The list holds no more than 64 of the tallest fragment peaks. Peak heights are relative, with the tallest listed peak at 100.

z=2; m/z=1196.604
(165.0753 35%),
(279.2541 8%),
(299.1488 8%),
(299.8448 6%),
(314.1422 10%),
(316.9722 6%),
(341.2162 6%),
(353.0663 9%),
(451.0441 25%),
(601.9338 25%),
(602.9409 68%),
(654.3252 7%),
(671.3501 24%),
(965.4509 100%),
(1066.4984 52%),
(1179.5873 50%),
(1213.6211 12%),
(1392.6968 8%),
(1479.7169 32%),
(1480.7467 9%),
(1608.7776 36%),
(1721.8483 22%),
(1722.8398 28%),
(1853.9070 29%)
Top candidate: ILNAQMIESNVLTPQEMSAFR
How sure: 90%
Mods: none | Molecular formula: C103H170N28O33S2 | Theoretical neutral mass: 2391.1927 Da | Explained intensity: 61% | From protein: Suppressor of yeast profilin deletion (SYP1, P25623) | Protein's organism: Saccharomyces cerevisiae | Neutral mass: 2391.193 Da
Marked peaks: 965.4509 is y8, 1066.4984 is y9, 1179.5873 is y10, 1608.7776 is y14, 1479.7169 is y13, 1722.8398 is y15 isotope, 671.3501 is b6, 1721.8483 is y15, 1213.6211 is b11, 1392.6968 is y12, 654.3252 is b6-NH3, 341.2162 is b3

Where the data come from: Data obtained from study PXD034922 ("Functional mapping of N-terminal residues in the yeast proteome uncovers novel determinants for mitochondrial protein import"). The origin of the sample is Saccharomyces cerevisiae. The sample: strain: BY4741; material: cells; genotype: NAT3-protein A tagged; treatment: bait Nat3p (NatB); extract: IgG affinity purification of translating ribosomes (sel-TRAP). Digestion enzyme: trypsin. Fragmentation by HCD; spectra measured on Q Exactive.